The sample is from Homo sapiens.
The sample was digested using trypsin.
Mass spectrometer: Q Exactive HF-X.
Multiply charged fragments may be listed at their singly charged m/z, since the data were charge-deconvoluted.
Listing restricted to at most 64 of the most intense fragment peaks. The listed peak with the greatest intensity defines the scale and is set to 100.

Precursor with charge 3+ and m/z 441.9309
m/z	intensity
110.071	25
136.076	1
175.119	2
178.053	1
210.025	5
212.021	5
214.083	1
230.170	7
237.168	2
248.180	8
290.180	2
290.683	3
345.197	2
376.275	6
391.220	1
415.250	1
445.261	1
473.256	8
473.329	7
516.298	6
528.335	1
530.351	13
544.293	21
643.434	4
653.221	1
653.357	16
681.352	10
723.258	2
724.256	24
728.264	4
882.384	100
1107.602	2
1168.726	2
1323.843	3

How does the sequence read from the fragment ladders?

The neutral mass of the precursor (m/z 441.9309, 3+) is 1322.771 Da.

y series, reading in from the C-terminus, initial value water plus a proton (19.018):
y1 376.275: +357.257 = K(+229.16)
y2 473.329: +97.054 = P
y3 530.351: +57.022 = G
y4 643.434: +113.083 = L/I
Remainder from the last y ion to MH+: 680.34 = a gap (residues unknown)

b ladder from the N-terminus, baseline proton = 1.007:
b1 345.197: +344.190 = D with the terminal +229.16
b2 473.256: +128.059 = Q
b3 544.293: +71.037 = A
b4 681.352: +137.059 = H

Calculated mass 1322.771 Da; matched peptide [TMT6plex]-DQAHLGPK[TMT6plex]. The mass differences alone cannot distinguish L from I.

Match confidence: secure
Ion assignments: y1 at 376.275, y2 at 473.329, y2^2+ at 237.168, y3 at 530.351, y4 at 643.434, b1 at 345.197, b2 at 473.256, b3 at 544.293, b4 at 681.352, a2 at 445.261, a3 at 516.298, a4 at 653.357, immonium H at 110.071, intact tag at 230.170